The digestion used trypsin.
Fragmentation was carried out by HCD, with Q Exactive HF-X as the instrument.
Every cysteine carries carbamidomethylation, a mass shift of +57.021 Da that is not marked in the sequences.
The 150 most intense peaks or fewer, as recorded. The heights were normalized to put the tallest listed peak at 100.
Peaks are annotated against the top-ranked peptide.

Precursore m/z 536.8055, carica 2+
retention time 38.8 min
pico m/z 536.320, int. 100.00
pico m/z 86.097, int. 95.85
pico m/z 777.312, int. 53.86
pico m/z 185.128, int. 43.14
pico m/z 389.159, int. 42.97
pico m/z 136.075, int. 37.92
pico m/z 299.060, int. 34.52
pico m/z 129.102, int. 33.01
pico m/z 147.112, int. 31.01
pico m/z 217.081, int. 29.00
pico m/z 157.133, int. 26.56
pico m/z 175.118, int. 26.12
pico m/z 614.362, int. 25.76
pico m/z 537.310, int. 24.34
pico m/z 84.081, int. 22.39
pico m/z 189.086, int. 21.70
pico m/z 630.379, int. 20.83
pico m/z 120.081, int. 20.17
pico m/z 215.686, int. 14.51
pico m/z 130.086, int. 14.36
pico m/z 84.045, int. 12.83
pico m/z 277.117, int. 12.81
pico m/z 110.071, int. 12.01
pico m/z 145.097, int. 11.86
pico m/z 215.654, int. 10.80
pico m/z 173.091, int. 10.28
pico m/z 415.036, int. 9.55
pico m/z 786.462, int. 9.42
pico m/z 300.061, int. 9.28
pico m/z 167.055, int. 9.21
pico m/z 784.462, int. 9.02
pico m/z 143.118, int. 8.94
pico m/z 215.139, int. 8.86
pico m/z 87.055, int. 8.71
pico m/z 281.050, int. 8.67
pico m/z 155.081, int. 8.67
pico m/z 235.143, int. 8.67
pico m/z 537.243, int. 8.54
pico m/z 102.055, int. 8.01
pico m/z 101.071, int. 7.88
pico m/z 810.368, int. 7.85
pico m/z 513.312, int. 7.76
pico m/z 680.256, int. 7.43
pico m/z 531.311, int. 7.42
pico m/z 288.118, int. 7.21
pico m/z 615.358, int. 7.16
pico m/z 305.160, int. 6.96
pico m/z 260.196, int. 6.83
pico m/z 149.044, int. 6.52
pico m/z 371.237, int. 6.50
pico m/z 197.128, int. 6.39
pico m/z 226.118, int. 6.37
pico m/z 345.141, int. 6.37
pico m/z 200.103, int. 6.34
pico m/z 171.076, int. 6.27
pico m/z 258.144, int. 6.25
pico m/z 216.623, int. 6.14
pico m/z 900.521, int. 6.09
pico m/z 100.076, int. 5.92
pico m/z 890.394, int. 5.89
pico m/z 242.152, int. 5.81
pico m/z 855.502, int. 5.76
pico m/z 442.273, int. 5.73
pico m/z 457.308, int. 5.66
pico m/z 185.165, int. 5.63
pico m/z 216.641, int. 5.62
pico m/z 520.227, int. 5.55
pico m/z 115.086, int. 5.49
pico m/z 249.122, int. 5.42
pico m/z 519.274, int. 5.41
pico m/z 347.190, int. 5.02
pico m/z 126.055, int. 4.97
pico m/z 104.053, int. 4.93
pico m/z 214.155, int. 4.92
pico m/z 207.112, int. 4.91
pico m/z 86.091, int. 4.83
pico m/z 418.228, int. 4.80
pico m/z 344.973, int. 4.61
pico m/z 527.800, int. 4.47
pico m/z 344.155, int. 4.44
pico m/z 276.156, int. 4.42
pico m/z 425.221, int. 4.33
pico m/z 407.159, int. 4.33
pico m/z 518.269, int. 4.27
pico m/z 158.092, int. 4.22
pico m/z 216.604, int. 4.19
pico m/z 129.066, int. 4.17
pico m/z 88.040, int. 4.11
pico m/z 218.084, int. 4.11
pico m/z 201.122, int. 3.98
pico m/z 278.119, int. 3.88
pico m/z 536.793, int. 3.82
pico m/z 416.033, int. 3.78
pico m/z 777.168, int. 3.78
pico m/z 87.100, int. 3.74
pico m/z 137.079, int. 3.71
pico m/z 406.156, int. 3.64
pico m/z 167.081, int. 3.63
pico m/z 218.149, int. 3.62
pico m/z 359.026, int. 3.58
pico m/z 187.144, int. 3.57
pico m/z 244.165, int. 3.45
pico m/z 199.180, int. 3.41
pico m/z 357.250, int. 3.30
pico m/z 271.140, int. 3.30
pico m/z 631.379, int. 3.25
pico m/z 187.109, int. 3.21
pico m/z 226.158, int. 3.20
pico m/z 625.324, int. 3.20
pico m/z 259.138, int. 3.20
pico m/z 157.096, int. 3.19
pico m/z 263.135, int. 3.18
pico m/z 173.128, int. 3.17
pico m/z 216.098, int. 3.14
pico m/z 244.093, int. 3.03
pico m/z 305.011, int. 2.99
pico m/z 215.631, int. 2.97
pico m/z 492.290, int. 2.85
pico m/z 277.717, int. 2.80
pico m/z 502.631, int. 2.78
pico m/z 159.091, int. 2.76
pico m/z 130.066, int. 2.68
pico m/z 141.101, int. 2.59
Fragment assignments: 147.112 = y1 +K | 276.156 = y2 +E | 347.190 = y3 +A | 418.228 = y4 +A | 531.311 = y5 +L | 630.379 = y6 +V | 786.462 = y8 +GV | 173.091 = b2 +AT | 344.155 = b4 +NG | 129.102 = y1-H2O | 130.086 = y1-NH3 | 258.144 = y2-H2O | 155.081 = b2-H2O | 145.097 = a2 | 259.138 = a3 | 527.800 = p-H2O++ | 271.140 = int(NGV) | 84.045 = immonium E-H2O | 84.081 = immonium K-NH3 | 86.097 = immonium L/I | 87.055 = immonium N | 102.055 = immonium E | 87.100 = immonium L/I 13C | 631.379 = y6 13C
Possible sequences:
  ATNGVVLAAEK [high]
Mods: none
Formula: C46H81N13O16
Calculated mass: 1071.5924 Da
Precursor error: +3.7 ppm
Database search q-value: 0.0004
Observed mass: 1071.596 Da
Stretches of unproven order: A1-T2